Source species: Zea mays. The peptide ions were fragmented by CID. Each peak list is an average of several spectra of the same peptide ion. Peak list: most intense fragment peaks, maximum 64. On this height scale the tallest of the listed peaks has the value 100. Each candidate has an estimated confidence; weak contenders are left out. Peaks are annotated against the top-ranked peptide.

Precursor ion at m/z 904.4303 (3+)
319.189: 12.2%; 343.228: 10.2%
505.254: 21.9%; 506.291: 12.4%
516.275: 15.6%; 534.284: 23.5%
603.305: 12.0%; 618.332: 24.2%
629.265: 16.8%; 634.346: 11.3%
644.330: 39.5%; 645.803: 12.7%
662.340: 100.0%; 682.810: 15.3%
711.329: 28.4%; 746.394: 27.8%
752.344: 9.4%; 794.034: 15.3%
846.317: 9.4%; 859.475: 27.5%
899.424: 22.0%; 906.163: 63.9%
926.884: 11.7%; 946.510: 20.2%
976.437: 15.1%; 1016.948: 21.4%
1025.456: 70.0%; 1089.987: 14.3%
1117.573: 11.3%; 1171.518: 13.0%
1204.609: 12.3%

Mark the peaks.
319.189 is y3, 505.254 is y5, 506.291 is a5, 516.275 is b5-H2O, 534.284 is b5, 618.332 is y6, 629.265 is int(PGC(+57.02)TNV), 634.346 is a6, 644.330 is b6-H2O, 662.340 is b6, 682.810 is y13++, 711.329 is y14++, 746.394 is y7, 752.344 is y15-NH3++, 859.475 is y8, 946.510 is y9, 976.437 is b9, 1016.948 is y20-NH3++, 1025.456 is y20++, 1117.573 is y11, 1204.609 is y12

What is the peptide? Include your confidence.
VATVYQPGC(+57.02)TNVGC(+57.02)SGNSLQLDAATK
Confidence: 99%

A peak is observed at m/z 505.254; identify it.
Ion: y5. m/z: 505.254. Corresponds to the last 5 residues (DAATK), charge 1+.

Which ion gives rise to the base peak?
m/z 662.340 is due to b6, that is, the first 6 residues (VATVYQ), charge 1+.

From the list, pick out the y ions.
y3, y5, y6, y7, y8, y9, y11, y12, y13, y14 and y20.

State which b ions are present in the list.
b5, b6 and b9.